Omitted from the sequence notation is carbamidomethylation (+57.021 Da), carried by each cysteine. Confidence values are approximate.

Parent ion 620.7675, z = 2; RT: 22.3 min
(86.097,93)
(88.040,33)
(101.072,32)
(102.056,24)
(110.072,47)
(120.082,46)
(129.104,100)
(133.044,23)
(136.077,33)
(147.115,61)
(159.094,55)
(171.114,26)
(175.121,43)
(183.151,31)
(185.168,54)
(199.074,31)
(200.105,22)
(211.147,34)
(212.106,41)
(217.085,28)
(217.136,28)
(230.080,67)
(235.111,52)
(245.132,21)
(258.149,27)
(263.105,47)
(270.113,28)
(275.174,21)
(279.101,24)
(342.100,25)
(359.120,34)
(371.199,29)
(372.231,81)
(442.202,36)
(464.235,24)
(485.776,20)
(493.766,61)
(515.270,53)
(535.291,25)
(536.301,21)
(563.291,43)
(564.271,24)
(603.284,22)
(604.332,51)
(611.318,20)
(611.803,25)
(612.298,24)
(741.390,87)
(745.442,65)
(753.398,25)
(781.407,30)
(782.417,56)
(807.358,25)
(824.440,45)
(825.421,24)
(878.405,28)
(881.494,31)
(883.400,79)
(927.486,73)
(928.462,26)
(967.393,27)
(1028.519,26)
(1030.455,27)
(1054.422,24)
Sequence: WSCSADEVMR (70%); something unlisted (30%)
Labelled peaks:
159.09 → immonium W
175.12 → y1
88.04 → immonium D
967.39 → y8
807.36 → y7
1054.42 → y9
102.06 → immonium E
133.04 → immonium C(cam)

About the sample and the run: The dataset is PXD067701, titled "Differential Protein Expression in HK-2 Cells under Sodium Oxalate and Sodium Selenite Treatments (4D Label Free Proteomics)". Sample: Homo sapiens. The sample: strain: HK-2; material: cells. The peptides come from proteins digested with trypsin. Fragmentation by HCD; spectra measured on Q Exactive.